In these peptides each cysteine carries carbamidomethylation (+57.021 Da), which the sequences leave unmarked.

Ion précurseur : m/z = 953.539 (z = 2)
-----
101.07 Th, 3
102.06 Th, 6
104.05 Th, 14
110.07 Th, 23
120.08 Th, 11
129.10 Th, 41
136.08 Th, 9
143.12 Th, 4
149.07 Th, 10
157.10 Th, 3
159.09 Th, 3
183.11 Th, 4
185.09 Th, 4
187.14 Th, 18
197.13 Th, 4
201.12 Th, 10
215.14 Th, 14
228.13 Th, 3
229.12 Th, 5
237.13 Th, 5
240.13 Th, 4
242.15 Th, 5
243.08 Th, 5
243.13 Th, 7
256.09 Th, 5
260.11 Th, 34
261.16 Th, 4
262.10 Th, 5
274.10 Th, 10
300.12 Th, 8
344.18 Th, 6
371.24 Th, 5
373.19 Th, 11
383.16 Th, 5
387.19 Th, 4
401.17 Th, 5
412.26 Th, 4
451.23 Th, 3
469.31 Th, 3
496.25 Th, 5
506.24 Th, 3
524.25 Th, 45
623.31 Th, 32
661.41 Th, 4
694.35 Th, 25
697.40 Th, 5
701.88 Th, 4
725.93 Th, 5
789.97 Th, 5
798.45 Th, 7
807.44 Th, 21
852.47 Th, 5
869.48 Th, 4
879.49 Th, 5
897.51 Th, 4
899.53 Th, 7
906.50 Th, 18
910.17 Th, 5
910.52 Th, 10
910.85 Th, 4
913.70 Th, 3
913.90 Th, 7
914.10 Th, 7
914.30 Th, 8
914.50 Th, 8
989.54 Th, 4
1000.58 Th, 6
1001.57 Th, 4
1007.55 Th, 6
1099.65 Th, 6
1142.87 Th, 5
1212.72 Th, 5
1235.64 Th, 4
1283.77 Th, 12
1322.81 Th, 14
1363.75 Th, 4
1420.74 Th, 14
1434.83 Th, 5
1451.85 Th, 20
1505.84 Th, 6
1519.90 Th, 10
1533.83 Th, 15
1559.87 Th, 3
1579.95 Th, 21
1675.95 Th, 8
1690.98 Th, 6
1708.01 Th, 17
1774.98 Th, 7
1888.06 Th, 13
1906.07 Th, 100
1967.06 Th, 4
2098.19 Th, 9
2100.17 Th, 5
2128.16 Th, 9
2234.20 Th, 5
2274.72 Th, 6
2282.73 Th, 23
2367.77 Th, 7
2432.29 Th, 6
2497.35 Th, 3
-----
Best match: [+42.0106]-SSGIHVALVTGGNKGIGLAI
Posterior probability: 99%
Theoretical neutral mass: 1905.0684 Da
Source protein: Carbonyl reductase [NADPH] 1 (CBR1, P16152)
Location: 2-21
Protein's organism: Homo sapiens
Observed mass: 1905.063 Da
Stretches of unproven order: S1-G3, G11-N13, K14-G15, G17-L18
Explained peaks:
mz,ion
1906.07,precursor
524.25,b_5
623.31,b_6
694.35,b_7
110.07,imm H
807.44,b_8
906.50,b_9
1533.83,b_16
1420.74,b_15
1283.77,y_14
1519.90,y_16
274.10,b_3
1774.98,b_19
899.53,y_10
1505.84,a_16
1000.58,y_11
1099.65,y_12
102.06,a_1
1007.55,b_10
852.47,b_18^2
256.09,b_3-H2O
496.25,a_5
242.15,int. GLA
1212.72,y_13
387.19,b_4
1235.64,b_13
989.54,b_10-H2O
701.88,b_15-H2O^2
228.13,int. GIG
506.24,b_5-H2O

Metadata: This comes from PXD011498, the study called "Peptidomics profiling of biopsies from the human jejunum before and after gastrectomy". Taxon: Homo sapiens. Conditions of this sample: material: jejunum biopsy tissue; extract: peptides, guanidine HCl homogenate, acetonitrile precipitation, HLB solid phase extraction, reduced and alkylated. Which protease was used? None; the peptides were measured undigested. Instrument used: Q Exactive.